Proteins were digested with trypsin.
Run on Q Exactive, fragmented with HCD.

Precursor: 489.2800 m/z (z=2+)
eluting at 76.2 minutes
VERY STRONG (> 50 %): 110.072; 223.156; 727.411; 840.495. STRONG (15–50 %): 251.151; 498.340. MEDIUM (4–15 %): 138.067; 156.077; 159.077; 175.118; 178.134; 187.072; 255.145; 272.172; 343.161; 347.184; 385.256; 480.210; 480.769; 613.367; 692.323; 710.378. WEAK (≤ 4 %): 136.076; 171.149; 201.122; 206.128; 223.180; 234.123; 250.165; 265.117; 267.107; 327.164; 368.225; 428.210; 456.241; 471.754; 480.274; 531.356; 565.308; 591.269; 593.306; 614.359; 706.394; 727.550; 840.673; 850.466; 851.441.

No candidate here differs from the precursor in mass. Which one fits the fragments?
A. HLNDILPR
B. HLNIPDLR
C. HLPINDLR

A, which is HLNDILPR. For the b and y ions, the match counts are 10 for A, 5 for B and 4 for C.

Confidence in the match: secure, 99%
Fragment assignments:
110.072,imm(H)
175.118,y1
223.156,a2
251.151,b2
255.145,y2-NH3
272.172,y2
343.161,int LND
347.184,b3-H2O
368.225,y3-NH3
385.256,y3
480.274,precursor-H2O++
480.769,precursor-NH3++
498.340,y4
565.308,a5
593.306,b5
613.367,y5
706.394,b6
710.378,y6-NH3
727.411,y6
840.495,y7